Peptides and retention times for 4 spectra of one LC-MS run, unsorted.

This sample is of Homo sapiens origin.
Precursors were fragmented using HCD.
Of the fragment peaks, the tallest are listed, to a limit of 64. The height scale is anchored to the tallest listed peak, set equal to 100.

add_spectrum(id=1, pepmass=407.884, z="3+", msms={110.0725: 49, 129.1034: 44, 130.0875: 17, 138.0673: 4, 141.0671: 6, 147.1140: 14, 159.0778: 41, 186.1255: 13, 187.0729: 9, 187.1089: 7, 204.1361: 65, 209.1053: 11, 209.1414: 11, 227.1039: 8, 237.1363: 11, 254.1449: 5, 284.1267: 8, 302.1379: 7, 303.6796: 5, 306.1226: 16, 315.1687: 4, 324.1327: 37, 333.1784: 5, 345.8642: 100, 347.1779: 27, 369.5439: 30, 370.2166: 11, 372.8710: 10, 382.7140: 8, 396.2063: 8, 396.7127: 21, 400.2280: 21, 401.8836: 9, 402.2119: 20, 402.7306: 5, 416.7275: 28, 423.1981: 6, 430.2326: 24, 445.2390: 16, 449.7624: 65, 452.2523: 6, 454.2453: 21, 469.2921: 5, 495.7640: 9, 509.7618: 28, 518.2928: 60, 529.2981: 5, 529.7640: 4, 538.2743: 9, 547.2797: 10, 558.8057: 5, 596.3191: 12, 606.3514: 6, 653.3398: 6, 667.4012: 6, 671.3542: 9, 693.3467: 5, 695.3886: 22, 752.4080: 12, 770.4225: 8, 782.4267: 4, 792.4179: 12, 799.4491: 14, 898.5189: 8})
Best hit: DAHVNRVPEGK (confidence 0.99)
Fragment assignments: H immonium at 110.0725; y(1)-H2O at 129.1034; y(1)-NH3 at 130.0875; y(1) at 147.1140; a(2) at 159.0778; y(2)-H2O at 186.1255; b(2) at 187.0729; y(2)-NH3 at 187.1089; y(2) at 204.1361; int AH at 209.1053; int HV-CO at 209.1414; int PE at 227.1039; int HV at 237.1363; int PEG at 284.1267; b(3)-H2O at 306.1226; y(3)-H2O at 315.1687; b(3) at 324.1327; y(3) at 333.1784; y(9)^3 at 345.8642; b(6)^2 at 347.1779; y(10)^3 at 369.5439; b(7)^2 at 396.7127; y(7)^2 at 400.2280; precursor-H2O^3 at 401.8836; precursor-NH3^3 at 402.2119; b(4) at 423.1981; y(4) at 430.2326; b(8)^2 at 445.2390; y(8)^2 at 449.7624; int VNRV at 469.2921; b(9)^2 at 509.7618; y(9)^2 at 518.2928; y(5) at 529.2981; b(10)-NH3^2 at 529.7640; b(10)^2 at 538.2743; b(6) at 693.3467; y(7)-NH3 at 782.4267; b(7) at 792.4179; y(7) at 799.4491; y(8) at 898.5189
RT: 25.1 min

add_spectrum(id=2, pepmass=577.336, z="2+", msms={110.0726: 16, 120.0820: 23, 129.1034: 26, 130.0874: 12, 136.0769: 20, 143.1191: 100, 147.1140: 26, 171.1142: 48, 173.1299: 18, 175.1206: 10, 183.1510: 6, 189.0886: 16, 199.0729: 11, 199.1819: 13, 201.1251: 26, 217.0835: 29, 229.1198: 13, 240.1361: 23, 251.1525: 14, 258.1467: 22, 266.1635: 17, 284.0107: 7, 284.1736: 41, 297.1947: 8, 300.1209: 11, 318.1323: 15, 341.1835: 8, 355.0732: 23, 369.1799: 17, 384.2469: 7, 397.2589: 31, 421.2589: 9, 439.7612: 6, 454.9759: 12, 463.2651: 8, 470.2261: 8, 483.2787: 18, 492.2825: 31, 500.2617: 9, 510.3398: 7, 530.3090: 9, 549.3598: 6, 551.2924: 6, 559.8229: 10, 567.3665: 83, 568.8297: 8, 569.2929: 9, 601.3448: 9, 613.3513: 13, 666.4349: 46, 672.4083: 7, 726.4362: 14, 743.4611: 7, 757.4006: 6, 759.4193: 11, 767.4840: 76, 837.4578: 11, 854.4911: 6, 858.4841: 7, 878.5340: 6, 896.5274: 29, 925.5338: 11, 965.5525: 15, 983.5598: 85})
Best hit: GLSETVGILHK (confidence 0.99)
Fragment assignments: H immonium at 110.0726; y(1)-H2O at 129.1034; y(1)-NH3 at 130.0874; a(2) at 143.1191; y(1) at 147.1140; b(2) at 171.1142; int LS-CO at 173.1299; int SE-CO at 189.0886; int SE-H2O at 199.0729; int LS at 201.1251; int SE at 217.0835; b(3)-H2O at 240.1361; int LH at 251.1525; b(3) at 258.1467; y(2)-H2O at 266.1635; y(2) at 284.1736; int SET-H2O at 300.1209; int SET at 318.1323; b(4)-H2O at 369.1799; y(7)^2 at 384.2469; y(3) at 397.2589; int GILH at 421.2589; y(8)-H2O^2 at 439.7612; b(5)-H2O at 470.2261; y(9)-H2O^2 at 483.2787; y(9)^2 at 492.2825; y(4) at 510.3398; y(5) at 567.3665; b(6)-H2O at 569.2929; y(6) at 666.4349; y(7) at 767.4840; y(8) at 896.5274; y(9)-H2O at 965.5525; y(9) at 983.5598
RT: 44.9 min

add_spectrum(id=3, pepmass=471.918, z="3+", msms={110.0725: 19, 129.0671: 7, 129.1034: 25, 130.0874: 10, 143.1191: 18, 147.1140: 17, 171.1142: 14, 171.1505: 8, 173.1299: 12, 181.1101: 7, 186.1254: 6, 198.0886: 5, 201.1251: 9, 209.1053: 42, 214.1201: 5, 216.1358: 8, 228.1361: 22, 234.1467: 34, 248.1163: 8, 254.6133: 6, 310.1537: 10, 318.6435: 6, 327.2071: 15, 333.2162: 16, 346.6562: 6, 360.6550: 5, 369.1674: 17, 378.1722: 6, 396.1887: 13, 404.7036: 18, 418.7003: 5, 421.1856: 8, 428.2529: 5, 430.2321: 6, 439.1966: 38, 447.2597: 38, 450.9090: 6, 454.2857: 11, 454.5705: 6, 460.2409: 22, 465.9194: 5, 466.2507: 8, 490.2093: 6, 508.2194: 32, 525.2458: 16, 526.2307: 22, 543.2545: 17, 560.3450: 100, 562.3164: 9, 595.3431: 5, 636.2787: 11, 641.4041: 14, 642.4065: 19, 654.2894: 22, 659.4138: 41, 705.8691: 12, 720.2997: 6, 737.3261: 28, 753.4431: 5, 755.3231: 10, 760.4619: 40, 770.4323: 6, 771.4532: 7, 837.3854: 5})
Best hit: HATESQTVLNVSK (confidence 0.99)
Fragment assignments: H immonium at 110.0725; y(1)-H2O at 129.1034; y(1)-NH3 at 130.0874; y(1) at 147.1140; int TV-CO at 173.1299; a(2) at 181.1101; int NV-CO at 186.1254; int TV at 201.1251; b(2) at 209.1053; int NV at 214.1201; y(2)-H2O at 216.1358; int LN at 228.1361; y(2) at 234.1467; b(5)-H2O^2 at 254.6133; b(3) at 310.1537; b(6)-H2O^2 at 318.6435; int VLN at 327.2071; y(3) at 333.2162; b(7)-H2O^2 at 369.1674; b(7)^2 at 378.1722; b(8)-H2O^2 at 418.7003; b(4)-H2O at 421.1856; int TVLN at 428.2529; y(4)-NH3 at 430.2321; b(4) at 439.1966; y(4) at 447.2597; precursor-H2O^3 at 465.9194; b(5)-H2O at 508.2194; b(5) at 526.2307; y(5) at 560.3450; b(6)-H2O at 636.2787; y(6)-H2O at 641.4041; b(6) at 654.2894; y(6) at 659.4138; b(7)-H2O at 737.3261; y(7) at 760.4619; b(8)-NH3 at 837.3854
RT: 32.1 min

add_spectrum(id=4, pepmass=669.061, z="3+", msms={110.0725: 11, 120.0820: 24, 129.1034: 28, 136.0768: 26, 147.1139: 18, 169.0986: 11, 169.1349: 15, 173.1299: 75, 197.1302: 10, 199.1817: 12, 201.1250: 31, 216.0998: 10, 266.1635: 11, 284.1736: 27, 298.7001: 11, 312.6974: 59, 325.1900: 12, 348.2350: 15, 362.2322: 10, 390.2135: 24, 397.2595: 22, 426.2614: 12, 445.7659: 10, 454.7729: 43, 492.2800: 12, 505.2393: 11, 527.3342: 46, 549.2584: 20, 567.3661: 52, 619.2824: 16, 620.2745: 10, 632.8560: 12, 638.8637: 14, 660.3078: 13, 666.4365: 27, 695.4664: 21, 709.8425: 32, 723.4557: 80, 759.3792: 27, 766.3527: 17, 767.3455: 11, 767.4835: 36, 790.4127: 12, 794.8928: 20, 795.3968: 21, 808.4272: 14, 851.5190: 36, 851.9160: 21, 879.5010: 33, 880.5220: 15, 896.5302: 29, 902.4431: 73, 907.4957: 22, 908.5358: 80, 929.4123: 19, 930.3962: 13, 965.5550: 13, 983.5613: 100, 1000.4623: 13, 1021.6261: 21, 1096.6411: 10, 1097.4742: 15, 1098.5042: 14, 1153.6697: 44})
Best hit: KAKSLPVQGLSETVGILHK (confidence 0.90)
Fragment assignments: H immonium at 110.0725; y(1)-H2O at 129.1034; y(1) at 147.1139; y(2)-H2O at 266.1635; y(2) at 284.1736; int PVQ at 325.1900; y(3) at 397.2595; y(9)^2 at 492.2800; y(5) at 567.3661; y(12)-NH3^2 at 632.8560; y(6) at 666.4365; y(7) at 767.4835; y(8)-NH3 at 879.5010; y(8) at 896.5302; y(9)-H2O at 965.5550; y(9) at 983.5613; y(10) at 1096.6411; y(11) at 1153.6697
RT: 46.9 min